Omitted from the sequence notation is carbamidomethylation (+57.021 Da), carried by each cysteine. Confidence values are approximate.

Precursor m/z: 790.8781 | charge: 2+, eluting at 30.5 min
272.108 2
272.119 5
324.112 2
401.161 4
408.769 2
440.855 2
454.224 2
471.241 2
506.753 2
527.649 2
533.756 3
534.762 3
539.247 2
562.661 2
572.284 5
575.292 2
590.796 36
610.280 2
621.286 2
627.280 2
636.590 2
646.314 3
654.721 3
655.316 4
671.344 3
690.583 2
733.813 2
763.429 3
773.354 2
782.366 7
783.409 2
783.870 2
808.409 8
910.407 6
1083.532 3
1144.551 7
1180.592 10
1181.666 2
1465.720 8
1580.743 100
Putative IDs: {"DGVEPQFHVYAYR": "99%"}
Elemental formula: C73H101N19O21
Error: -0.2 ppm
Cleavages seen: 7 of 12
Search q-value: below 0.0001
Organism: Caulobacter vibrioides
Residues the ladder does not order: G2-V3, Q6-F7, Y10-R13
Fragment annotation: 572.284: y4, 671.344: y5, 808.409: y6, 1083.532: y8, 1180.592: y9, 590.796: y9 2+, 655.316: y10 2+, 1465.720: y12, 272.119: b3, 401.161: b4, 773.354: b7, 910.407: b8, 533.756: y8-NH3 2+, 646.314: y10-H2O 2+, 782.366: parent-NH3 2+, 1580.743: parent

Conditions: The sample was sourced from Caulobacter vibrioides NA1000. The sample: strain: NA1000; medium: PYE. The protease here was trypsin. Recorded on timsTOF Pro.